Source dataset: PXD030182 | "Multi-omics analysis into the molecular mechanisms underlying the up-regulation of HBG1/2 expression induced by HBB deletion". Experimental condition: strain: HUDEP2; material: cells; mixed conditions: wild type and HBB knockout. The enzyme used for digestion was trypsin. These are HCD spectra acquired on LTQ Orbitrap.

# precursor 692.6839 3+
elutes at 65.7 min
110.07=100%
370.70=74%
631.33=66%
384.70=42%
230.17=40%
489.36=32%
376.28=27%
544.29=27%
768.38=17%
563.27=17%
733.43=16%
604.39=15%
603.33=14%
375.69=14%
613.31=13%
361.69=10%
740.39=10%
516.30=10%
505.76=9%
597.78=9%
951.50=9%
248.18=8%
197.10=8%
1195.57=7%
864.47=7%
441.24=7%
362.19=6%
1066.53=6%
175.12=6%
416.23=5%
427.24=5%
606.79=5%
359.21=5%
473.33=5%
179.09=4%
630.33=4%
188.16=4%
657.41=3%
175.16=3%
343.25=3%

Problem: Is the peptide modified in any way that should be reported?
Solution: Yes. Reportable: a TMT 6/10/11-plex tag on the N-terminus and a TMT 6/10/11-plex tag on K14.

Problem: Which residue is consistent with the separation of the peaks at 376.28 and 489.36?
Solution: It works out to 113.08, which fits leucine or isoleucine (L/I) (residue mass 113.08).

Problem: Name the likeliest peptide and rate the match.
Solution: (tmt)-EGQSHLEDSMEDLK(tmt)
ID confidence: very strong

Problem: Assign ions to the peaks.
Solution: 376.28 y1; 489.36 y2; 604.39 y3; 733.43 y4; 864.47 y5; 951.50 y6; 1066.53 y7; 1195.57 y8; 359.21 b1; 416.23 b2; 544.29 b3; 631.33 b4; 768.38 b5; 384.70 b5++; 441.24 b6++; 505.76 b7++; 563.27 b8++; 606.79 b9++; 613.31 b4-H2O; 375.69 b5-H2O++; 597.78 b9-H2O++; 603.33 a4; 740.39 a5; 110.07 imm H; 230.17 cleaved tag

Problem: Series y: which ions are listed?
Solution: y1, y2, y3, y4, y5, y6, y7 and y8.